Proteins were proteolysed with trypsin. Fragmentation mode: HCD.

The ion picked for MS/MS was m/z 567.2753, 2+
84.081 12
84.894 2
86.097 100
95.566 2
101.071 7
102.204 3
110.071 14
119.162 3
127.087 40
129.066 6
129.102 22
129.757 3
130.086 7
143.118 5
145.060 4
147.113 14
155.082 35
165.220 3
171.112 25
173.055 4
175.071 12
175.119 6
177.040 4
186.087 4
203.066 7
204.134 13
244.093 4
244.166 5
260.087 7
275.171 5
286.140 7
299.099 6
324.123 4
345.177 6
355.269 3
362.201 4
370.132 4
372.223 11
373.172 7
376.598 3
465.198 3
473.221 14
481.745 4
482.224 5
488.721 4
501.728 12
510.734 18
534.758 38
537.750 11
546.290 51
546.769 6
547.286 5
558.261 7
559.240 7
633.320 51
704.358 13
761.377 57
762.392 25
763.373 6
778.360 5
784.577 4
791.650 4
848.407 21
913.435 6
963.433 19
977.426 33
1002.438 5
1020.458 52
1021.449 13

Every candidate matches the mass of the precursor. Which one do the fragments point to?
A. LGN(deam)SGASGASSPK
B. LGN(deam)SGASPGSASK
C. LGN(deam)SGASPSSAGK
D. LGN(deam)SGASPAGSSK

C fits best. The b and y ion matches total 14 for A, 13 for B, 16 for C and 13 for D.

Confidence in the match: 0.99
Peak identities: 86.10 [Imm-L/I] | 761.38 [y9] | 1020.46 [y12] | 633.32 [y7] | 546.29 [y6] | 171.11 [b2] | 129.10 [y1-H2O] | 848.41 [y10] | 963.43 [y11] | 510.73 [y12++] | 473.22 [y11-H2O++] | 147.11 [y1] | 704.36 [y8] | 204.13 [y2] | 84.08 [Imm-K-NH3] | 175.07 [int(SS)] | 501.73 [y12-H2O++] | 260.09 [int(GN(deam)S)] | 101.07 [int(GA-CO)] | 130.09 [y1-NH3] | 286.14 [b3] | 373.17 [b4] | 203.07 [int(N(deam)S)] | 345.18 [y4-NH3] | 129.07 [int(GA)] | 1002.44 [y12-H2O] | 482.22 [y11++] | 275.17 [y3] | 143.12 [a2] | 362.20 [y4] | 145.06 [int(SG)] | 173.06 [int(GN(deam))]